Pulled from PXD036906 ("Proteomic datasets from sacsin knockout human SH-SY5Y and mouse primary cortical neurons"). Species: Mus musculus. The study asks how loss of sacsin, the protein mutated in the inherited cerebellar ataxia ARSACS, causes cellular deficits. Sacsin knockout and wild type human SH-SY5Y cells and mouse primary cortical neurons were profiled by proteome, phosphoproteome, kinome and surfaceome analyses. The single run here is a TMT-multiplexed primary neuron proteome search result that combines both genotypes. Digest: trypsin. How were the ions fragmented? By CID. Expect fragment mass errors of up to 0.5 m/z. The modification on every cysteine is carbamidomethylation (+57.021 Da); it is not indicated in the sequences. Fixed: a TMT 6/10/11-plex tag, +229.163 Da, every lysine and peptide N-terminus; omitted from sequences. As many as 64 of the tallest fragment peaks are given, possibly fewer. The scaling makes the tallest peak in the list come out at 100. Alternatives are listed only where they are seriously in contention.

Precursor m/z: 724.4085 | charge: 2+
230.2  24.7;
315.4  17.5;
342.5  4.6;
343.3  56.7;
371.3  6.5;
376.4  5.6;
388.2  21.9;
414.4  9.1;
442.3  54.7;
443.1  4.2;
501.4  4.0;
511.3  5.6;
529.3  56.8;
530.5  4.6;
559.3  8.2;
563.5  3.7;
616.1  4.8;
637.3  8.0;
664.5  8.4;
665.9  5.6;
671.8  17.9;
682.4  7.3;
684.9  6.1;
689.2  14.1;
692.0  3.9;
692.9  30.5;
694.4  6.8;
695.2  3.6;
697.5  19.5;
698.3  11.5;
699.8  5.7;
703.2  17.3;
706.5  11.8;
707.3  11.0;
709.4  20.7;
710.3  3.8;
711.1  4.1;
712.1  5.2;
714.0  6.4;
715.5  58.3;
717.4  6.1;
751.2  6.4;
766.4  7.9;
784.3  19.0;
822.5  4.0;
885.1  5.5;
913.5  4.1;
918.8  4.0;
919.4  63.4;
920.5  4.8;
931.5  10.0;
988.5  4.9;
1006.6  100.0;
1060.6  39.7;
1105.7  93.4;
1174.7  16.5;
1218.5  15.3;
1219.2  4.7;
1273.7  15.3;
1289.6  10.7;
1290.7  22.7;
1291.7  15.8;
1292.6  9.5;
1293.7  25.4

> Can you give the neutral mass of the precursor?
1446.802 Da, found by subtracting 1.00728 from the m/z and multiplying the difference by 2.

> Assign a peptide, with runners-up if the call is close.
LVSPASFENVR 99%

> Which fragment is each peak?
315.4  a(1)
343.3  b(1)
371.3  y(3)-NH3
376.4  y(6)^2
388.2  y(3)
414.4  a(2)
442.3  b(2)
501.4  a(3)
511.3  b(3)-H2O
529.3  b(3)
664.5  y(5)
697.5  b(5)
698.3  b(5) M+1
715.5  precursor-H2O^2
784.3  b(6)
822.5  y(7)
919.4  y(8)
920.5  y(8) M+1
931.5  b(7)
988.5  y(9)-H2O
1006.6  y(9)
1060.6  b(8)
1105.7  y(10)
1174.7  b(9)
1273.7  b(10)

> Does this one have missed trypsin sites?
No site was missed.

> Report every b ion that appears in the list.
b1, b2, b3, b5, b6, b7, b8, b9 and b10.

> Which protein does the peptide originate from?
Ras-related C3 botulinum toxin substrate 1 (Rac1, P63001), residues 84 to 94 (not unique: other genes encoding it, 1).